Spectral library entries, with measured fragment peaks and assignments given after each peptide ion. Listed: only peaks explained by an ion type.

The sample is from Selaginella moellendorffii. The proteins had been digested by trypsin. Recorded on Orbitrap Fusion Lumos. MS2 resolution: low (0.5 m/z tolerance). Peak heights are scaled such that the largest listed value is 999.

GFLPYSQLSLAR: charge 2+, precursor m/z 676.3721
    318.3|55 b3
    359.5|16 y3
    446.4|41 y4
    518.1|999 y9^2
    559.5|30 y5
    574.6|252 y10^2
    667.7|56 p-H2O^2
    687.6|23 y6
    774.6|66 y7
    793.7|26 b7
    906.7|48 b8
    907.8|19 b8 M+1
    937.8|33 y8
    938.8|17 y8 M+1
    993.7|25 b9
    994.9|13 b9 M+1
    1034.8|649 y9
    1035.8|247 y9 M+1
    1106.8|30 b10
    1177.8|30 b11
ID confidence: 99%

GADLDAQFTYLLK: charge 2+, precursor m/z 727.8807
    536.5|315 y4
    637.6|254 y5
    664.0|199 y11^2
    671.5|240 b7
    718.8|999 p-H2O^2
    784.7|475 y6
    818.7|193 b8
    912.7|475 y7
    913.7|185 y7 M+1
    919.6|196 b9
    965.8|225 y8-H2O
    983.8|620 y8
    984.8|227 y8 M+1
    1098.8|726 y9
    1099.8|360 y9 M+1
ID confidence: 99%

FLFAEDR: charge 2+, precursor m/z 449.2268
    233.2|199 a2
    261.2|239 b2
    319.4|32 y5^2
    408.4|66 b3
    419.3|44 y3
    440.4|320 p-H2O^2
    490.4|137 y4
    608.6|25 b5
    637.4|999 y5
    638.4|299 y5 M+1
    750.6|121 y6
    751.6|39 y6 M+1
ID confidence: 95%